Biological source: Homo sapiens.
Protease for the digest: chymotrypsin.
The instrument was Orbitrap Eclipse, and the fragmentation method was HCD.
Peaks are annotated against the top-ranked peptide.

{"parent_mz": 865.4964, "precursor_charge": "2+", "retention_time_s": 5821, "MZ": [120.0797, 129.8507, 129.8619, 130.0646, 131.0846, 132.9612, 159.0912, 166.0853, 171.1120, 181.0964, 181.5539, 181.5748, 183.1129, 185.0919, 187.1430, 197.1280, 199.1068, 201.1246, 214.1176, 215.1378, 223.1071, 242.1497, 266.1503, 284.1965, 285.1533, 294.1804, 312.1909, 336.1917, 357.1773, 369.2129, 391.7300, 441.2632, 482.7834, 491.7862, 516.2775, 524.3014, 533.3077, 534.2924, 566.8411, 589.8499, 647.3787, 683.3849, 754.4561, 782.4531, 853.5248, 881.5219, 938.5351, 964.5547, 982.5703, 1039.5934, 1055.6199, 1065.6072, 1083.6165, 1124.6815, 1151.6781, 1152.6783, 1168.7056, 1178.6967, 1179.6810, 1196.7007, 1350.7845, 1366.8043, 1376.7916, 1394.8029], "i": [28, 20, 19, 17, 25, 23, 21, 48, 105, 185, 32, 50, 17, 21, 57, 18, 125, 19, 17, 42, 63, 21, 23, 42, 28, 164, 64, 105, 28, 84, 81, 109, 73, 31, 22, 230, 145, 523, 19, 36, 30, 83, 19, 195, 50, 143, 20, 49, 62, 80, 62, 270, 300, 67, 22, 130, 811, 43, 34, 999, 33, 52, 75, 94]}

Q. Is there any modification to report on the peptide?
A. No modifications to list.

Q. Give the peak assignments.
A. y1 +F (166.0853), y2 +G (223.1071), y3 +I (336.1917), y5 +PT (534.2924), y6 +I (647.3787), b6 (683.3849), b7 +V (782.4531), b8 +V (881.5219), b8++ (441.2632), b9 +T (982.5703), b9++ (491.7862), b10 +T (1083.6165), b11 +I (1196.7007), b13 +PT (1394.8029), y5-H2O (516.2775), b9-H2O (964.5547), b9-H2O++ (482.7834), b10-H2O (1065.6072), b10-H2O++ (533.3077), b11-H2O (1178.6967), b11-NH3 (1179.6810), b11-H2O++ (589.8499), b13-H2O (1376.7916), a7 (754.4561), a8 (853.5248), a10 (1055.6199), a11 (1168.7056), a13 (1366.8043), internal IG (171.1120), internal PT-H2O (181.0964), internal VT-H2O (183.1129), internal TI-CO (187.1430), internal TI-H2O (197.1280), internal PT (199.1068), internal VT (201.1246), internal TI (215.1378), internal LQ (242.1497), internal QVG (285.1533), internal TIP-H2O (294.1804), internal TIP (312.1909), internal PTIG (369.2129), imm F (120.0797)

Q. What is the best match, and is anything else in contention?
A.
1) RLQVGEVVTTIPTIGF: 99%

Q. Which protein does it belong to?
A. ADP-ribosylation factor-like protein 1 (ARL1, P40616), residues 36 to 51.